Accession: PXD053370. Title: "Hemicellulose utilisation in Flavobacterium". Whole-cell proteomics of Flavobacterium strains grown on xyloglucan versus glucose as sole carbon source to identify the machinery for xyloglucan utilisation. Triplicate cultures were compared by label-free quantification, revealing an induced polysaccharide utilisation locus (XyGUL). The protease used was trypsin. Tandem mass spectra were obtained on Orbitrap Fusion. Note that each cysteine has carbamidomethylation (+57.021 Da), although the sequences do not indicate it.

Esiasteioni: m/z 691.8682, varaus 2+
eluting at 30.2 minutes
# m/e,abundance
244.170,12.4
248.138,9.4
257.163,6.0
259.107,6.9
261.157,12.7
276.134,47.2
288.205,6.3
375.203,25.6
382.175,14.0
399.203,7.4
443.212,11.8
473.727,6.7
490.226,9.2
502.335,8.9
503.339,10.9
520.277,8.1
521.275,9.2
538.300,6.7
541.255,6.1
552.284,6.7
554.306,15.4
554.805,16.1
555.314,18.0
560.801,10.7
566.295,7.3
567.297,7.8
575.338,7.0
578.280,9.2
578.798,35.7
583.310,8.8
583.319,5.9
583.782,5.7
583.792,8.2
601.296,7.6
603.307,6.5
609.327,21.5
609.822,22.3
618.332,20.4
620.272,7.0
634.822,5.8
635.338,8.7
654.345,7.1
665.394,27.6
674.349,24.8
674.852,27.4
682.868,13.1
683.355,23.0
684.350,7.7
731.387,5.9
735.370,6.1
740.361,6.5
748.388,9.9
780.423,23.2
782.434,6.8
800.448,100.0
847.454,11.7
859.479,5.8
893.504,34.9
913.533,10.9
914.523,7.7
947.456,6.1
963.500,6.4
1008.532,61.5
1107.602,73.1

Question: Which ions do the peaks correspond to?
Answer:
- 261.16: y2 +NK
- 502.34: y4 +KI
- 665.39: y5 +Y
- 780.42: y6 +D
- 893.50: y7 +L
- 1008.53: y8 +D
- 1107.60: y9 +V
- 554.31: y9++
- 618.33: y10++ +Q
- 276.13: b2 +FQ
- 375.20: b3 +V
- 490.23: b4 +D
- 603.31: b5 +L
- 609.33: y10-H2O++
- 259.11: b2-NH3
- 248.14: a2
- 682.87: prec-H2O++
- 683.36: prec-NH3++
- 443.21: internal VDLD
- 520.28: internal LDYK
- 554.81: y9++ 13C

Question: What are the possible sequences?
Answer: FQVDLDYKINK
P(correct): 0.99

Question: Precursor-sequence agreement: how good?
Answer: The theoretical m/z is 691.8694, which gives an error of -1.7 ppm.

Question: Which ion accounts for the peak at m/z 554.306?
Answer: The ion at m/z 554.306 is y9++, corresponding to the last 9 residues (VDLDYKINK), charge 2+.

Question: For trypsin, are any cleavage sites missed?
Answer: Missed after K8; count 1.

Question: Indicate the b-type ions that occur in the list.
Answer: b2, b3, b4 and b5.